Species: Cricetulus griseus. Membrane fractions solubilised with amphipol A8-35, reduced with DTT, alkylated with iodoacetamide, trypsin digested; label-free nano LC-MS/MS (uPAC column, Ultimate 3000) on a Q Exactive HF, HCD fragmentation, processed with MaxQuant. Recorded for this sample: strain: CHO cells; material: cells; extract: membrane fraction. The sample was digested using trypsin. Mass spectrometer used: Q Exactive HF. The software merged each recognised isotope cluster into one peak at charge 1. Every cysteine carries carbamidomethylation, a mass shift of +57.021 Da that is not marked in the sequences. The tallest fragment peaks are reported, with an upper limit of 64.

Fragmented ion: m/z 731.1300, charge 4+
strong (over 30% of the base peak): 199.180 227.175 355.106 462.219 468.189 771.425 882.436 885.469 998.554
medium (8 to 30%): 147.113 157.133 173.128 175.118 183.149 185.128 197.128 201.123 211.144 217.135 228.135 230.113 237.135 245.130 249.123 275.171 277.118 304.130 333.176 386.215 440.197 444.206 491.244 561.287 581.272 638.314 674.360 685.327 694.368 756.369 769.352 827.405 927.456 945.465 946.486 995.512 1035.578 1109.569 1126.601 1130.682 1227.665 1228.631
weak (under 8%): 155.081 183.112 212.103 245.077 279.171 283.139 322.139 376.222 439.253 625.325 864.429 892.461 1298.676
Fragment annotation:
ion	m/z
y1	147.11
internal LA-CO	157.13
internal LS-CO	173.13
internal LS-H2O	183.11
internal PL-CO	183.15
internal LA	185.13
a2	199.18
internal LS	201.12
internal PL	211.14
internal NP	212.10
internal LM-CO	217.14
b2	227.18
internal LN	228.14
internal TQ	230.11
internal LM	245.13
internal SSF-H2O	304.13
internal SSF	322.14
y3	333.18
y7^2	386.22
internal PLVE	439.25
y4-H2O	444.21
y4	462.22
y5	561.29
y6	674.36
y7	771.43
b8-NH3	827.41
y8	885.47
b9-H2O	927.46
b9	945.47
y9	998.55
y10-NH3	1109.57
y10	1126.60
y11	1227.67
y12	1298.68
Candidate: LLMSDGLNTLSSFMLATQLNPLVEGEK
Est. probability: 0.99
Close rivals: nothing close
Theoretical neutral mass: 2920.4926 Da | Mass error: -0.6 ppm | Bonds covered: 13 of 26 | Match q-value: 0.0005 | Protein match: Replication protein A subunit (Rpa1, A0A8C2LNG9) | Location: 44-70 | Order taken from the database: M3-T9, L10-L15, G25-E26